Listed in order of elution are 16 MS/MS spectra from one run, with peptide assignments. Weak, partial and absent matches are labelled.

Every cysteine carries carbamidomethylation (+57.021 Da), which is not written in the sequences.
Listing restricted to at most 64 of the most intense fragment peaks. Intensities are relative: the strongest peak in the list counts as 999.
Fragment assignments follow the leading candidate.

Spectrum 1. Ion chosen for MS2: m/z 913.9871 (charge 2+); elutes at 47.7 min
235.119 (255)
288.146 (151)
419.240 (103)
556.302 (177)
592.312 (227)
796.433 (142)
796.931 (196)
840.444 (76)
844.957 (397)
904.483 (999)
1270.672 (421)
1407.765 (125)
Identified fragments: 235.119: b2, 288.146: b3-H2O, 419.240: b4, 556.302: b5, 796.433: y15²⁺, 796.931: y15²⁺ 13C, 840.444: b16²⁺, 844.957: y16²⁺, 904.483: prec-H2O²⁺, 1270.672: y12
Putative peptide: HPALHPGQTAVIERDGK selected as M+1, 90%
Theoretical neutral mass: 1824.9595 Da
Stretches of unproven order: A3-L4, P6-G16

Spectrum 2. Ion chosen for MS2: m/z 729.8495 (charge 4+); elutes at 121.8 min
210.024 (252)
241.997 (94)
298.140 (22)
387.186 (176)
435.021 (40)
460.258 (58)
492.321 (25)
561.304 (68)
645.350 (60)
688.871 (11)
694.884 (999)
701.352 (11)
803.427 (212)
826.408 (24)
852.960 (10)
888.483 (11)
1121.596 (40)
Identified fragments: 561.304: y10²⁺, 645.350: y12²⁺, 688.871: y13²⁺, 826.408: y7, 1121.596: y10
Putative peptide: VGDKDTGPNTGGM(ox)GAYSPAPVVTADVHQR selected as M+3, 50%; VGDQDTGPNTGGM(ox)GAYSPAPVVTADVHQR selected as M+3, 10%

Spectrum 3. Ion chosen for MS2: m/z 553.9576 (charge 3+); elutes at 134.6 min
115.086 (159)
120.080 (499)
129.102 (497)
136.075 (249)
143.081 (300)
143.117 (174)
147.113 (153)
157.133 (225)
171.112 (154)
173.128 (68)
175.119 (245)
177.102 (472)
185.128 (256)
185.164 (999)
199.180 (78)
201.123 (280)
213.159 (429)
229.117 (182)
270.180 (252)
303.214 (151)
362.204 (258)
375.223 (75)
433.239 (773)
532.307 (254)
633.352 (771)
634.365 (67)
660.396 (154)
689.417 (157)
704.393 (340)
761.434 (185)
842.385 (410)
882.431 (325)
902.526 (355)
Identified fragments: 129.102: y1-H2O, 147.113: y1, 157.133: a2, 185.128: b2, 362.204: y4, 433.239: y5, 532.307: y6, 633.352: y7, 704.393: y8, 842.385: b8
Putative peptide: LAEENGIDLATVAGTGK selected as M+1, 98%
Theoretical neutral mass: 1657.8523 Da
Stretches of unproven order: L1-A2, E3-D8, G14-G16

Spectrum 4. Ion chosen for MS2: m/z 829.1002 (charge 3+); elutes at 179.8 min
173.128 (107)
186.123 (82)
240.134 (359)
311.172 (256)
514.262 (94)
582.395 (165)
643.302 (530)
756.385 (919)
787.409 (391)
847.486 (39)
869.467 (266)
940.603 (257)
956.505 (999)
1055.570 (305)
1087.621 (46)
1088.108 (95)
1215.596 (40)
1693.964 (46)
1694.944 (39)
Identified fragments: 186.123: b2, 514.262: y5, 582.395: b6, 643.302: y6, 756.385: y7, 869.467: y8, 956.505: y9, 1055.570: y10, 1215.596: y11
Putative peptide: GKIIGIDLGTTNSCVSILEN(-nh3)GNVK, 20%; GKIIGIDLGTTNSCVSILENGN(-nh3)VK, 20%

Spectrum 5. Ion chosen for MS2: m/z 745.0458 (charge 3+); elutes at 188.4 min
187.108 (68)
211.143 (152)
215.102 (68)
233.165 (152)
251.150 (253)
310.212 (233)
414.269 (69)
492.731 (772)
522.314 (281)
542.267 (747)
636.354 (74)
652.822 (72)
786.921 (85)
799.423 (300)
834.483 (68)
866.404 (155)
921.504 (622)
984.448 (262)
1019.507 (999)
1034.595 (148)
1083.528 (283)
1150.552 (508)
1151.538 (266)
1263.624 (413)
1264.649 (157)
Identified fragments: 187.108: a2, 215.102: b2, 310.212: int(PIV), 522.314: y4, 636.354: y5, 786.921: y13²⁺, 799.423: y6, 1019.507: y8, 1150.552: y9, 1263.624: y10
Putative peptide: VDNQTTPIVLMGYYNPIHR selected as M+2, 50%; VDDQTTPIVLMGYYNPIHR selected as M+1, 20%; VDN(deam)QTTPIVLMGYYNPIHR selected as M+1, 15%

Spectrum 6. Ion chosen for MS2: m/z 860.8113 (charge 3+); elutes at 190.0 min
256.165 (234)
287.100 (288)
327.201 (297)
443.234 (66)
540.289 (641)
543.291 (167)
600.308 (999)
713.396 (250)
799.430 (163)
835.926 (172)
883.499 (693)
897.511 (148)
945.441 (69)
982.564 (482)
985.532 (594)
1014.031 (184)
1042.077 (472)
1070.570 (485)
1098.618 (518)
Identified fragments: 327.201: b3, 543.291: y6, 600.308: y7, 713.396: y8, 799.430: b15²⁺, 883.499: y10, 897.511: b8, 982.564: y11
Putative peptide: QVVRDVSLSIDSGQIVGLLGPNGAGK selected as M+1, 90%
Theoretical neutral mass: 2578.4079 Da
Stretches of unproven order: Q1-V3, R4-L8, S9-I15, G17-L18, P21-K26

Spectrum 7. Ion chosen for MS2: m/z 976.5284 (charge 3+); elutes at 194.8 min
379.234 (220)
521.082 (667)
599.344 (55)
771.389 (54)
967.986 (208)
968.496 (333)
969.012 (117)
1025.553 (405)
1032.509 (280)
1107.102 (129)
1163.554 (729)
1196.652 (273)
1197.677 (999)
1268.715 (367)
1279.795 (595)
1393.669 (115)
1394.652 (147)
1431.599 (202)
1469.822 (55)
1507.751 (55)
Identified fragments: 599.344: y10²⁺, 771.389: b15-H2O²⁺, 1032.509: b10, 1163.554: b11, 1197.677: y10, 1268.715: y11
Putative peptide: HGPLALVDNDMPVVTVAPNNELLEKLK selected as M+1, 60%

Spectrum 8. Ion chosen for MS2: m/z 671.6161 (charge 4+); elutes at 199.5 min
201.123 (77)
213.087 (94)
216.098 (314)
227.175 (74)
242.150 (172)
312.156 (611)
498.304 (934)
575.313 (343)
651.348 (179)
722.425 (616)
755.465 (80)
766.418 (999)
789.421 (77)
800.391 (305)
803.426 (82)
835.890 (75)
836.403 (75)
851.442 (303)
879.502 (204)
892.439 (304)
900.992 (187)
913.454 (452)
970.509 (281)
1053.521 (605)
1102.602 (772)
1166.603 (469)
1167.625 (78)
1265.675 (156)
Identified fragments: 201.123: int(LS), 213.087: int(DP), 227.175: int(LL), 312.156: int(PDV), 498.304: b4, 651.348: b12-NH3²⁺, 722.425: y6, 766.418: b7, 879.502: b8, 1053.521: y9, 1166.603: y10, 1265.675: y11
Putative peptide: RLLDPNGILNPDVVLSEDPDIHLK selected as M+1, 85%
Theoretical neutral mass: 2681.4388 Da
Stretches of unproven order: R1-D4, P5-G7, L9-V13, S16-D18, P19-K24

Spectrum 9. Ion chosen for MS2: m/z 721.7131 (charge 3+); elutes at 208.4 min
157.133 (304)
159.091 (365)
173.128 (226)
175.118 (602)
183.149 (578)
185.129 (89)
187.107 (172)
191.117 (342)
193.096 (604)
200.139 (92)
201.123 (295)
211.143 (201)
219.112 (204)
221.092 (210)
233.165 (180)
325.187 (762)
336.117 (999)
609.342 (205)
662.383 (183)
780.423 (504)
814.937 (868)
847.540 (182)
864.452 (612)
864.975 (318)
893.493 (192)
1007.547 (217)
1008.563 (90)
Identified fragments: 175.118: y1, 193.096: a2, 221.092: b2, 336.117: b3, 814.937: y15²⁺, 847.540: y7
Putative peptide: GYDVVSGGTDNHLFLVSLIR selected as M+1, 85%
Theoretical neutral mass: 2161.1168 Da
Stretches of unproven order: G1-Y2, S6-L13, F14-I19

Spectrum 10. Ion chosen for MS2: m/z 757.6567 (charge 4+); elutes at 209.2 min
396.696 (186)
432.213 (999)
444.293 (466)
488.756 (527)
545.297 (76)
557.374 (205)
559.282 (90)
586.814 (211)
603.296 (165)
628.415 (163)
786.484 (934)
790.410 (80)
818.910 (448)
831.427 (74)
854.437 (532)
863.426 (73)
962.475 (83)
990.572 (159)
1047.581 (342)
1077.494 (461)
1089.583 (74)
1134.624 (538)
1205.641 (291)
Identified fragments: 396.696: b7²⁺, 432.213: b8²⁺, 444.293: y4, 488.756: b9²⁺, 545.297: b10²⁺, 557.374: y5, 586.814: b11-H2O²⁺, 628.415: y6, 786.484: y8, 790.410: b15²⁺, 818.910: b16²⁺, 854.437: b17²⁺, 863.426: b8, 990.572: y10, 1047.581: y11, 1089.583: b10, 1134.624: y12, 1205.641: y13
Putative peptide: RHQGNAQALLTFGNAGALASGGFGTALGVIR selected as M+2, 99%
Theoretical neutral mass: 3024.6006 Da
Stretches of unproven order: R1-Q7, T11-A15, G22-F23, G24-T25, G28-R31

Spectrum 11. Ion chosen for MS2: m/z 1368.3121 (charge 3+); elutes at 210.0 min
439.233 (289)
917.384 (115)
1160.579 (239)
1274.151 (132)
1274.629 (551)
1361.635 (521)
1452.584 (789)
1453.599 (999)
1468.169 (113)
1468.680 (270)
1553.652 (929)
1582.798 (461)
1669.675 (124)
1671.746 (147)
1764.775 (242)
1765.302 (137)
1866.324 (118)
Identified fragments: 439.233: y3, 917.384: y7, 1160.579: b20²⁺, 1274.629: b22²⁺, 1361.635: prec-H2O³⁺, 1452.584: y12, 1453.599: y12 13C, 1468.680: y24²⁺, 1553.652: y13, 1671.746: y27²⁺, 1764.775: y29²⁺, 1765.302: b31-H2O²⁺
Putative peptide: GISITTSVMQFPYREHMIN(deam)LLDTPGHEDFSEDTYR selected as M+2, 30%; GISITTSVMQ(deam)FPYREHMINLLDTPGHEDFSEDTYR selected as M+2, 25%

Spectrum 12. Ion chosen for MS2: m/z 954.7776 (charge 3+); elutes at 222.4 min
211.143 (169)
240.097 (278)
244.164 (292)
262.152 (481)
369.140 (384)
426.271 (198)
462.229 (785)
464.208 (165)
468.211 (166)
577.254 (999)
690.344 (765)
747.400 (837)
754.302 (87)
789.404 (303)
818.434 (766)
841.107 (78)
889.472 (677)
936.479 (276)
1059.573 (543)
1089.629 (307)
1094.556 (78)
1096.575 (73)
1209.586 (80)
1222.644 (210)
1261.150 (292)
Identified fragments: 262.152: y2, 464.208: y4, 747.400: y7, 754.302: b7, 818.434: y8, 889.472: y9, 1059.573: y11, 1222.644: y12
Putative peptide: YADFDAAIDEANNTQYGLAAGLLSDSR selected as M+1, 80%

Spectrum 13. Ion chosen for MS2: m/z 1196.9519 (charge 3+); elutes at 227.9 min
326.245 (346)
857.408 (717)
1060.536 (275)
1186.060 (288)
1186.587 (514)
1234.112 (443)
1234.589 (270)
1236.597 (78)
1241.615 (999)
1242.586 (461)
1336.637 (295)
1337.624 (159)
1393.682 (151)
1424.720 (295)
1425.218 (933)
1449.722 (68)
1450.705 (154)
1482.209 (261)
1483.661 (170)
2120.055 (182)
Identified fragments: 326.245: b3, 1060.536: y19²⁺, 1234.112: y22²⁺, 1425.218: y26²⁺, 1482.209: y27²⁺, 2120.055: y19
Putative peptide: VILVNSNPATIMTDPAMADATYIEPIKWQ(deam)SVAK, 45%

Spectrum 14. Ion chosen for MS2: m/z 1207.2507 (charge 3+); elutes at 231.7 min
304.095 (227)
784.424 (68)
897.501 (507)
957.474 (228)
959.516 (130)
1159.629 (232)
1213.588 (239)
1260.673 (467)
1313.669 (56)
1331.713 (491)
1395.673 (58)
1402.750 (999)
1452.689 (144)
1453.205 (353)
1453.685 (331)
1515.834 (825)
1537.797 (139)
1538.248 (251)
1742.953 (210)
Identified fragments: 304.095: b3, 957.474: y17²⁺, 1213.588: y22²⁺, 1313.669: y24²⁺, 1452.689: y26²⁺
Putative peptide: MGDLQGIDYTVGVLQDPFQHFHMGITAENVSAK selected as M+1, 60%

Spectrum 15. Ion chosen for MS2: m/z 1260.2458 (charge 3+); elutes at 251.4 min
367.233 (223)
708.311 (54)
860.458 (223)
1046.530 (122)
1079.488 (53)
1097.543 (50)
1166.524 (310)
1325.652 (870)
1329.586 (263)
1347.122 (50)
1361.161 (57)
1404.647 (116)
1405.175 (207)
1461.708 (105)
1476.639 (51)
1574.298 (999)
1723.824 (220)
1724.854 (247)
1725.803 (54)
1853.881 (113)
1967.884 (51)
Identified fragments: 708.311: y6, 1079.488: y10, 1166.524: y11, 1329.586: y12, 1476.639: y13
Putative peptide: SPLIICADADLDKAADIAMMAN(deam)FYSSGQVCTNGTR selected as M+1, 40%; SPLIICADADLDKAADIAMMANFYSSGQVCTNGTR selected as M+2, 15%

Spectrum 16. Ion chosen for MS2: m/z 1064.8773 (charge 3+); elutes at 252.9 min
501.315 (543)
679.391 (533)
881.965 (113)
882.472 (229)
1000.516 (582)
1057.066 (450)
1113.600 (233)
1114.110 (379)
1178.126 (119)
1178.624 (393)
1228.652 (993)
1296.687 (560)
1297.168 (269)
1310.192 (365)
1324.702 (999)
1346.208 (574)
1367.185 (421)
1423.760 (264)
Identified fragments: 501.315: y4, 1000.516: y18²⁺, 1057.066: y19²⁺, 1113.600: y20²⁺, 1114.110: y20²⁺ 13C, 1178.126: y21²⁺, 1178.624: y21²⁺ 13C, 1228.652: y22²⁺, 1310.192: y23²⁺, 1367.185: y24²⁺
Putative peptide: SLEQNYTEILSQIGEDVSREGLLDTPKR selected as M+2, 60%; SLEQNYTEILSQLGEDVSREGLLDTPKR selected as M+2, 25%

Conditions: The material is from Pseudomonas putida KT2440. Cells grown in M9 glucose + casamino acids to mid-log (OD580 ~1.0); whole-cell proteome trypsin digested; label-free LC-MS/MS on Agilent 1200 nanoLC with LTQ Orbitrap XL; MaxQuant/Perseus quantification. Sample conditions: strain: PaW85 (KT2440 isogenic); material: whole cells; genotype: wild type; medium: M9 glucose + casamino acids; time: mid-log phase. For digestion, trypsin was used. Acquisition instrument: LTQ Orbitrap XL.